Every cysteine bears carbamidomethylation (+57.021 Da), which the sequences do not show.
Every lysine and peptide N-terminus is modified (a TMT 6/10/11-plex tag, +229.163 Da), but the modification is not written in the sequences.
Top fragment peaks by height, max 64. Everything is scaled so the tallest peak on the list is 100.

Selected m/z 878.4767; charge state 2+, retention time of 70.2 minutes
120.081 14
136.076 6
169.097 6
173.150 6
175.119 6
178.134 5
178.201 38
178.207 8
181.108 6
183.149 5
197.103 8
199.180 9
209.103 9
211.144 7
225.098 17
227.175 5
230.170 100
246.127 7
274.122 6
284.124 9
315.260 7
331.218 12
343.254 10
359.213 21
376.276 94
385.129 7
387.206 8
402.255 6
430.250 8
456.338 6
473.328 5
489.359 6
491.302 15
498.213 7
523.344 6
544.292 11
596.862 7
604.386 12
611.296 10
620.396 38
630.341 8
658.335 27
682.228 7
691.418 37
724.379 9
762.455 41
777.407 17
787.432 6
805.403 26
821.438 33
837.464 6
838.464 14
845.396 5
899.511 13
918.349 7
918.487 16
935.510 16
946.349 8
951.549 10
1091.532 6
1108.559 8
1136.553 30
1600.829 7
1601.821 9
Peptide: EANNFLW(+31.99)PFK, probability 0.90
Molecular formula: C78[13C]8H124N16[15N]2O21; Intensity explained: 53%; Bonds covered: 9 of 9; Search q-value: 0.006; Protein: Large ribosomal subunit protein uL30 (Rpl7, P14148); Location: 225-234; Species: Mus musculus; Precursor neutral mass: 1754.939 Da
Peaks accounted for:
y1	376.276
y2	523.344
y3	620.396
y4	838.464
y5	951.549
b1	359.213
b2	430.250
b3	544.292
b4	658.335
b5	805.403
b6	918.487
b7	1136.553
y4-NH3	821.438
a1	331.218
a2	402.255
a4	630.341
a5	777.407
a7	1108.559
immonium F	120.081
cleaved tag	230.170

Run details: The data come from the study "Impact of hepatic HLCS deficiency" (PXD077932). organism=Mus musculus. Recorded for this sample: run type: fraction series; material: liver; genotype: Hlcs floxed; time: 24 h fasted; tmt mix: eGFP-injected control and iCre-injected Hlcs liver knockout; fraction: 12. The enzyme used for digestion was trypsin. The instrument in this experiment was Orbitrap Fusion Lumos; ions were fragmented by HCD.